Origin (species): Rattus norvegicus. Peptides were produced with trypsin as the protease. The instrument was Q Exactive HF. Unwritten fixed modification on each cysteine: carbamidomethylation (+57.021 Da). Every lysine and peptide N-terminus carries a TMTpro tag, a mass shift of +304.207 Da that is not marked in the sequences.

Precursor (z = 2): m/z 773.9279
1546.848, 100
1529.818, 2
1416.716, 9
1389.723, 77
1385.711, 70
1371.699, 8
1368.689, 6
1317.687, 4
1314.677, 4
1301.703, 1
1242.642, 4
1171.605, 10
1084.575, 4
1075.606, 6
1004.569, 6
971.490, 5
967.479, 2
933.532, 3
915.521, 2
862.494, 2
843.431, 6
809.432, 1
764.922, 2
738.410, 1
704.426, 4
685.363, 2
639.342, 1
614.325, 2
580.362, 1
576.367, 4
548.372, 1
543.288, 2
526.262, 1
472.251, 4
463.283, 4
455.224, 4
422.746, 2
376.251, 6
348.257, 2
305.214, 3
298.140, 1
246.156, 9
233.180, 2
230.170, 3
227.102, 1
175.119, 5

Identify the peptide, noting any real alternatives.
ASLQASAAAPEAR (secure, 99%)

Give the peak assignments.
175.119: y1, 246.156: y2, 298.140: APE internal, 305.214: cleaved tag, 348.257: a1, 376.251: b1, 455.224: y4-NH3, 463.283: b2, 472.251: y4, 526.262: y5-NH3, 543.288: y5, 548.372: a3, 576.367: b3, 614.325: y6, 685.363: y7, 704.426: b4, 764.922: prec-H2O^2, 843.431: y9, 862.494: b6, 915.521: b7-H2O, 933.532: b7, 971.490: y10, 1004.569: b8, 1075.606: b9, 1084.575: y11, 1171.605: y12, 1301.703: b11, 1546.848: prec
Probably mixed in: GYNVNDEK, 2+, precursor 773.92. Ions: 580.362: y2, 639.342: b3, 738.410: b4, 809.432: y4, 967.479: b6